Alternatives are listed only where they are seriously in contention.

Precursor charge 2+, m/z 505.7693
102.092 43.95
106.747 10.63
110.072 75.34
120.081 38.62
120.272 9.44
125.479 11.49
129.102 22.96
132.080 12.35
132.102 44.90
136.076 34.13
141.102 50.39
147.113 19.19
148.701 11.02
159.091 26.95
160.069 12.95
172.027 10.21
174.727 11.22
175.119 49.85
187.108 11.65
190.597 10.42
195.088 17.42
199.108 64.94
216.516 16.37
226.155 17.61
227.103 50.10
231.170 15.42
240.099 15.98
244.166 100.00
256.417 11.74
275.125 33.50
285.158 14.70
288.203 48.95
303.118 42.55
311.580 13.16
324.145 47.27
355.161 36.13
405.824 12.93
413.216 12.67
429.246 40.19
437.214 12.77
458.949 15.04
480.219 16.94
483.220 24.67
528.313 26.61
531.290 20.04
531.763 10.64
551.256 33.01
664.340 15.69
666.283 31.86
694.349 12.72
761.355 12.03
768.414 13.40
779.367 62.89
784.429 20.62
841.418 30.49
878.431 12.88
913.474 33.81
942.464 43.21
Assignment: PEQQVGQPK (confidence 99%)
Molecular formula: C43H71N13O15; Precursor error: +4.7 ppm; Intensity explained: 31%; Cleavages seen: 7 of 8; Protein's organism: Homo sapiens; Neutral mass: 1009.524 Da; Cleavage: one end was not made by the enzyme; Stretches of unproven order: G6-Q7
Ion assignments:
mz,ion
129.10,y1-H2O
147.11,y1
199.11,a2
226.16,y2-H2O
227.10,b2
244.17,y2
285.16,int(QVG)
355.16,b3
413.22,int(QQVG)
429.25,y4
483.22,b4
528.31,y5
784.43,y7
913.47,y8

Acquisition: The sample was sourced from Homo sapiens. Recorded for this sample: material: buccal epithelial cells; clinical group: schizophrenia. The digestion used trypsin. Instrument: Q Exactive HF-X (fragmentation by HCD).